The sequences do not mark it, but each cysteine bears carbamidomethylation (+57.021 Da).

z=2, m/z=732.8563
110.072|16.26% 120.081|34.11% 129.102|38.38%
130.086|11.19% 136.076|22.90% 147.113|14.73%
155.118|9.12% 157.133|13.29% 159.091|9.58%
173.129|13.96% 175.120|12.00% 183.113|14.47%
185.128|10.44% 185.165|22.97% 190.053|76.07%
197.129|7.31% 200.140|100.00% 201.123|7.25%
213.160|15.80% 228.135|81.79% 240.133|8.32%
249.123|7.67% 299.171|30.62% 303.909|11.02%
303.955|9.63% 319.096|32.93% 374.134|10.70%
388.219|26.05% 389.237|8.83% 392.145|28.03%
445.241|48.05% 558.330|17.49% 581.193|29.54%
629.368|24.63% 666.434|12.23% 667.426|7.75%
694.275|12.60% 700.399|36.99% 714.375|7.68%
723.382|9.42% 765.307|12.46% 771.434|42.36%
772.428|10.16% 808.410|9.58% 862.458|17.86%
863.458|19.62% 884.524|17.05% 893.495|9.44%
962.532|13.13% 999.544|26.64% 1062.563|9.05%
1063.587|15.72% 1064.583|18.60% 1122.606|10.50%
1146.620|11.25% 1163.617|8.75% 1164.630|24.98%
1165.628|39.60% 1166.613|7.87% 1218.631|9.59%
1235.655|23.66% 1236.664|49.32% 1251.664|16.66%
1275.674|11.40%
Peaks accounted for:
mz,ion
147.113,y1
388.219,y4
445.241,y5
558.330,y6
629.368,y7
700.399,y8
771.434,y9
884.524,y10
999.544,y11
1146.620,y12
1275.674,y13
190.053,b1
319.096,b2
581.193,b4
694.275,b5
765.307,b6
129.102,y1-H2O
130.086,y1-NH3
374.134,EFD-H2O internal
392.145,EFD internal
120.081,imm(F)
Suggested sequence: (+42.01)-M(+15.99)EFDLAAALGPGSK (confidence 0.99)
Mods: acetylation on the N-terminus and oxidation on M1 | Formula: C64H101N15O22S | Cleavages seen: 11 of 13 | Neutral mass: 1463.698 Da | Residues the ladder does not order: P11-S13

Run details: Species: Mus musculus. Conditions of this sample: genotype: wild type; health: healthy. The peptides result from digestion with trypsin. Recorded with HCD fragmentation (instrument: Q Exactive HF-X).